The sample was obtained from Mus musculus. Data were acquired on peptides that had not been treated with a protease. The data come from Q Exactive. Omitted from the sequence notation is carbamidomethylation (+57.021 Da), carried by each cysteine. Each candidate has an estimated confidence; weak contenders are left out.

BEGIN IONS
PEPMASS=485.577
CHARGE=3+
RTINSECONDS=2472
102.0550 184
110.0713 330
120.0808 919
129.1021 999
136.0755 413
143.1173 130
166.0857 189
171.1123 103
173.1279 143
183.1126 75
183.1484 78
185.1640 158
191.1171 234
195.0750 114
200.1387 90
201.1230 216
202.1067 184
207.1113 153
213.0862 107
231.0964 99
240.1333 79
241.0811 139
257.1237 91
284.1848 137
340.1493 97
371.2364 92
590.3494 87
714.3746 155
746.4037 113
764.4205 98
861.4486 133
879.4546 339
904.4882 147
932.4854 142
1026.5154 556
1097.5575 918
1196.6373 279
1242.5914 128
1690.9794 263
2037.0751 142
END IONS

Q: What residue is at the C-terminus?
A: F, phenylalanine.

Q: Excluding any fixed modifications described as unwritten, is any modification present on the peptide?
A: No modification to report.

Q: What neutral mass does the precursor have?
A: Evaluating 3 × (m/z − 1.00728) gives 1453.709 Da.

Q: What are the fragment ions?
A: 166.0857 y1 +F, 764.4205 y6, 879.4546 y7 +D, 1026.5154 y8 +F, 1097.5575 y9 +A, 1196.6373 y10 +V, 861.4486 y7-H2O, 241.0811 b2-H2O, 340.1493 b3-H2O, 102.0550 a1, 231.0964 a2, 143.1173 internal VA-CO, 171.1123 internal VA, 371.2364 internal KKN, 120.0808 F immonium

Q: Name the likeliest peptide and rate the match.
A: EEVAFDEKKNVF
Posterior probability: 0.99

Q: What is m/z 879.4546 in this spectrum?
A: m/z: 879.4546 | Ion: y7 | Description: the last 7 residues (DEKKNVF), charge 1+

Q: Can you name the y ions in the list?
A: y1, y6, y7, y8, y9 and y10.

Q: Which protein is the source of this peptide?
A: Protein disulfide-isomerase (P4hb, P09103), residues 380 to 391.